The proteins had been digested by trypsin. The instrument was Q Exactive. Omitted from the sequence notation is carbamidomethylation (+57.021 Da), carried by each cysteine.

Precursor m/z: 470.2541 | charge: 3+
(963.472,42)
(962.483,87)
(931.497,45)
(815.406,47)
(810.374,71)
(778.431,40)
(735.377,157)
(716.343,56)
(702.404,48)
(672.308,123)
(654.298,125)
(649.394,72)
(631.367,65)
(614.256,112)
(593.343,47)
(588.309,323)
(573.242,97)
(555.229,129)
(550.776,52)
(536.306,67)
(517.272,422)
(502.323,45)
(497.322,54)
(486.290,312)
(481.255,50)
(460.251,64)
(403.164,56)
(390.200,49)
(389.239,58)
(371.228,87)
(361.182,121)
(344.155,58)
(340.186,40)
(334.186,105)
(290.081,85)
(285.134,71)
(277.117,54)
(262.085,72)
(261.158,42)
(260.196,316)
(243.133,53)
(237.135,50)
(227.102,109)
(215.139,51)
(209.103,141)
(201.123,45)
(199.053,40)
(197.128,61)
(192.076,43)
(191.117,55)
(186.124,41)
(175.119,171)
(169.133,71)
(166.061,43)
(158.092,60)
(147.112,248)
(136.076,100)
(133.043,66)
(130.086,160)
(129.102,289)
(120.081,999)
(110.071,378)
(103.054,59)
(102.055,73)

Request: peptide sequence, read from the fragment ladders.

Precursor m/z 470.2541, charge 3+, neutral mass 1407.740 Da.

The y-ion series, read from the C-terminus, with a start of 19.018 (water plus a proton):
y1 147.112: +128.094 = K
y2 260.196: +113.084 = L/I
y3 389.239: +129.043 = E
y4 486.290: +97.051 = P
y6 716.343: +230.053 = possibly D + D
y7 815.406: +99.063 = V
y8 962.483: +147.077 = F
Subtract the last y ion from the whole peptide (MH+): 446.26 = unidentified residues

Together the steps give [446.26 Da]FV[230.053 Da]PELK, with each open stretch written as its mass. L = Leu or Ile.

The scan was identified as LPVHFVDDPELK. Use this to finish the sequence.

- LPVH: calculated 446.264, observed 446.26
- DD: calculated 230.054, observed 230.053
Peptide mass: 1407.740 Da (calculated).

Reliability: 99%
Identified fragments: 102.055 immonium E, 110.071 immonium H, 120.081 immonium F, 129.102 y1-H2O, 130.086 y1-NH3, 147.112 y1, 260.196 y2, 334.186 internal-PVH, 340.186 internal-PEL, 371.228 y3-H2O, 389.239 y3, 481.255 internal-PVHF, 486.290 y4, 716.343 y6, 815.406 y7, 962.483 y8